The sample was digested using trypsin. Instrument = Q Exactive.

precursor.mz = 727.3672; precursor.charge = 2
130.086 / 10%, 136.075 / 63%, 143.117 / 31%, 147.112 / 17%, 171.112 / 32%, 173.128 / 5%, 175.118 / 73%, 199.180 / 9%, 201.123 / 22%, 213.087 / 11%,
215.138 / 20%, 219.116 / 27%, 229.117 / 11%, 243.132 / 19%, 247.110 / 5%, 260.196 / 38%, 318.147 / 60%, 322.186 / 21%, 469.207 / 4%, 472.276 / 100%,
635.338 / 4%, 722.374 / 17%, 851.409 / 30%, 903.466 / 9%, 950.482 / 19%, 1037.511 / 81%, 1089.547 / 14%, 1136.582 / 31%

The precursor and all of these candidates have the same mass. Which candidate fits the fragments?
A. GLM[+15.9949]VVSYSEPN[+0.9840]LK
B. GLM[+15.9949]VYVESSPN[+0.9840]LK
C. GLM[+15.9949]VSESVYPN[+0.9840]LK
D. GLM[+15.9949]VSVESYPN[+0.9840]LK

The answer is D. The b and y ions that match come to 8 for A, 7 for B, 9 for C and 11 for D.

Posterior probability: 99%
Assignments: [(147.112, "y1"), (260.196, "y2"), (472.276, "y4"), (635.338, "y5"), (722.374, "y6"), (851.409, "y7"), (950.482, "y8"), (1037.511, "y9"), (1136.582, "y10"), (171.112, "b2"), (318.147, "b3"), (130.086, "y1-NH3"), (143.117, "a2"), (201.123, "int. VE-CO"), (213.087, "int. PN[+0.9840]"), (219.116, "int. M[+15.9949]V-CO"), (229.117, "int. VE"), (247.110, "int. M[+15.9949]V"), (136.075, "imm. Y")]